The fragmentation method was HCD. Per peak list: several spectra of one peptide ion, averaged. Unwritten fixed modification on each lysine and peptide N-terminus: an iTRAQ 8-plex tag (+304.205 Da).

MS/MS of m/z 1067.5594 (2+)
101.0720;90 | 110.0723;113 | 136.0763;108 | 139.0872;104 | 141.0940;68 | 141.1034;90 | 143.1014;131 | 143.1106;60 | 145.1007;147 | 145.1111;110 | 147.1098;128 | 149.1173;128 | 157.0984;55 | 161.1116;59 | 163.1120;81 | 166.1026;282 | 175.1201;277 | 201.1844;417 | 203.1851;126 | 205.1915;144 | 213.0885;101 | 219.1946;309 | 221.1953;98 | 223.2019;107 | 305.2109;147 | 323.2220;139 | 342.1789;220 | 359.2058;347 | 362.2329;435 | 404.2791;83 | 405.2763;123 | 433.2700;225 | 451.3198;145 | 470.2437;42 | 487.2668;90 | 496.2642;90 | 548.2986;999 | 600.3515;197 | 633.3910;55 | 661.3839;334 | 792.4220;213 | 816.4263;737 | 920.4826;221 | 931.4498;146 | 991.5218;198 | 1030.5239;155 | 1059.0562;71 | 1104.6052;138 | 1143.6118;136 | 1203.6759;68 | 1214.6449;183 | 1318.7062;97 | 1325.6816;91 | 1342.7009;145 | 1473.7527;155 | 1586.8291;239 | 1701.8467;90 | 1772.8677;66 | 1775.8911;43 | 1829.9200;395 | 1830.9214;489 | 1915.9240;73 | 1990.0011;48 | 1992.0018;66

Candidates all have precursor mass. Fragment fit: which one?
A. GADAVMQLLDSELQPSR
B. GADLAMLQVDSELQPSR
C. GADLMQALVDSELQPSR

C. b and y ion matches: 15 for A, 19 for B and 25 for C.

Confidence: secure
Ion assignments: {"101.0720": "imm. Q", "175.1201": "y(1)", "305.2109": "whole tag", "342.1789": "y(3)-NH3", "359.2058": "y(3)", "362.2329": "b(1)", "405.2763": "a(2)", "433.2700": "b(2)", "470.2437": "y(4)-NH3", "487.2668": "y(4)", "548.2986": "b(3)", "600.3515": "y(5)", "633.3910": "a(4)", "661.3839": "b(4)", "792.4220": "b(5)", "816.4263": "y(7)", "920.4826": "b(6)", "931.4498": "y(8)", "991.5218": "b(7)", "1030.5239": "y(9)", "1059.0562": "parent-NH3²⁺", "1104.6052": "b(8)", "1143.6118": "y(10)", "1203.6759": "b(9)", "1214.6449": "y(11)", "1318.7062": "b(10)", "1325.6816": "y(12)-NH3", "1342.7009": "y(12)", "1473.7527": "y(13)", "1586.8291": "y(14)", "1701.8467": "y(15)", "1772.8677": "y(16)", "1775.8911": "b(14)"}